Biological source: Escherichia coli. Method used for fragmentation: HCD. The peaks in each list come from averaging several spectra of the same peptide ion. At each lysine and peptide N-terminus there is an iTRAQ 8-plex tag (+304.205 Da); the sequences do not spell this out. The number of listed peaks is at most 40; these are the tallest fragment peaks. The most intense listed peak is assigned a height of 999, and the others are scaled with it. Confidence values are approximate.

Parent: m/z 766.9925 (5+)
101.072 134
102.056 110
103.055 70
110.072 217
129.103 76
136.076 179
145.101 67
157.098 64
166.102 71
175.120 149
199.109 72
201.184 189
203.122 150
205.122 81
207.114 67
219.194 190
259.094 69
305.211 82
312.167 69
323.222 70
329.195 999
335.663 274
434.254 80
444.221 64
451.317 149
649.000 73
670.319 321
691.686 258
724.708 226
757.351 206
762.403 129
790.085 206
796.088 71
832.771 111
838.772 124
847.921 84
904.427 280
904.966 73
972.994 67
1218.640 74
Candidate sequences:
1) EYYEKDEELHQVLTQIGSGVFSPEDPGR 99%
Molecular formula: C156[13C]14H260N42[15N]2O56 | Theoretical neutral mass: 3829.9260 Da | Share of listed intensity explained: 73% | Cleavages seen: 14 of 27 | From protein: Glycogen phosphorylase (glgP, P0AC86) | Location: 712-739 | Taxon: Escherichia coli | Order not fixed by the main ion series: Y2-E8, L9-H10, I16-V20, P23-E24, P26-G27
Peak labels:
101.07 → immonium Q
102.06 → immonium E
110.07 → immonium H
129.10 → internal GV-CO
136.08 → immonium Y
157.10 → internal GV
175.12 → y1
259.09 → internal EE
305.21 → whole tag
312.17 → y3-NH3
329.20 → y3
335.66 → y6++
434.25 → b1
444.22 → y4
649.00 → b10+++
670.32 → y6
691.69 → b11+++
724.71 → b12+++
757.35 → y7
762.40 → b13+++
796.09 → b14+++
838.77 → b15+++
847.92 → b8++
904.43 → y8
972.99 → b10++